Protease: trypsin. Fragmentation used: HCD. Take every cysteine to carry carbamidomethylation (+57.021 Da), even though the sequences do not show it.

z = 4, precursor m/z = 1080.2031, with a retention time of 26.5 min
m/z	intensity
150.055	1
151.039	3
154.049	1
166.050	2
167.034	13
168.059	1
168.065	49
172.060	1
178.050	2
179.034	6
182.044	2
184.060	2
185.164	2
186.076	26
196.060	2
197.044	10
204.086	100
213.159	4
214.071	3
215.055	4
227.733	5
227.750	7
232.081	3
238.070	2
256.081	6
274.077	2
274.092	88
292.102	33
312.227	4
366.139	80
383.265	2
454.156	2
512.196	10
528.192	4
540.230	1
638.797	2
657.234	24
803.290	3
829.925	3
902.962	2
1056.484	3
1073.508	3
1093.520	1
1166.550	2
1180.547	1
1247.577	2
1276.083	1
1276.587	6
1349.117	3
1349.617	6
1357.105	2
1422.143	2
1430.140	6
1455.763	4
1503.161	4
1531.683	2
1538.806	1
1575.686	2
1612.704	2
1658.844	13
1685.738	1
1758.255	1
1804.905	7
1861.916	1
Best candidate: VLVAPPSEEANTTK, glycosylated (about 2862 Da of glycan, composition uncertain) - 0.90
Ions assigned: y10+ 1073.51, b2+ 213.16, b3+ 312.23, b4+ 383.27, y10-NH3+ 1056.48, a2+ 185.16, HexNAc-2H2O oxonium 168.07, HexNAc-H2O oxonium 186.08, HexNAc oxonium 204.09, NeuAc-H2O oxonium 274.09, NeuAc oxonium 292.10, HexHexNAc oxonium 366.14, HexHexNAcFuc oxonium 512.20, Hex2HexNAc oxonium 528.19, HexHexNAcNeuAc oxonium 657.23, Y1++ 829.93, Y1+Fuc++ 902.96, Y4++ 1093.52, Y0+ 1455.76, Y1+ 1658.84, Y1+Fuc+ 1804.91, Y2+ 1861.92, int(PPSEE) 540.23